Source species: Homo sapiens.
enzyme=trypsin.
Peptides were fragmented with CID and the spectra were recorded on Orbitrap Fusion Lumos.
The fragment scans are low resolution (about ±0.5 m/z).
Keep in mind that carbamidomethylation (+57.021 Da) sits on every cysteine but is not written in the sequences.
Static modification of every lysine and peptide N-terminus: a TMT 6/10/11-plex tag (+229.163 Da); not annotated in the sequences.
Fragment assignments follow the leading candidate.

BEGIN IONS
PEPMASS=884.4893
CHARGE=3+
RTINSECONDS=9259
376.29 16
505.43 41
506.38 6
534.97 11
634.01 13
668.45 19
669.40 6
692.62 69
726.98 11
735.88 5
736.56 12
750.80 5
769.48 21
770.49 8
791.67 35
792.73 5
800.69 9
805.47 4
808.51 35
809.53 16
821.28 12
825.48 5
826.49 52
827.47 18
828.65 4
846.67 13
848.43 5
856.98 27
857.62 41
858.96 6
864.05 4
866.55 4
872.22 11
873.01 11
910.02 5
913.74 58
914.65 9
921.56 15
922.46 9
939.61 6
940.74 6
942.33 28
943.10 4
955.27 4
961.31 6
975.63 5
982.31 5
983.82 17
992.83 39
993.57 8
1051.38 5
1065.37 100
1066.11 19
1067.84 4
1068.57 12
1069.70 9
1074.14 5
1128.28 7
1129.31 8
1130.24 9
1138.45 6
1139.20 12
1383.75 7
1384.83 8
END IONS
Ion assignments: 376.29 = y1, 505.43 = y2, 506.38 = y2 iso1, 534.97 = b8++, 634.01 = b10-H2O++, 668.45 = y3, 669.40 = y3 iso1, 692.62 = b11++, 726.98 = b12-H2O++, 735.88 = b12++, 769.48 = y4, 770.49 = y4 iso1, 791.67 = b13-H2O++, 800.69 = b13++, 808.51 = y5-H2O, 826.49 = y5, 856.98 = b14++, 913.74 = b15++, 921.56 = y6-H2O, 922.46 = y6-H2O iso1, 939.61 = y6, 942.33 = b16++, 983.82 = b17-H2O++, 992.83 = b17++, 1065.37 = b18-H2O++, 1068.57 = b8, 1069.70 = b8 iso1, 1074.14 = b18++, 1383.75 = b11
Proposed peptides:
* VAALENQISEVSELLGTYEK	high, 99%
Calculated mass: 2650.4471 Da | Mass error: -0.4 ppm | Share of listed intensity explained: 69% | Source protein: GRIP and coiled-coil domain-containing protein 1 (GCC1, Q96CN9) | Protein's organism: Homo sapiens | Neutral mass: 2650.446 Da | Residues the ladder does not order: V1-I8, S9-V11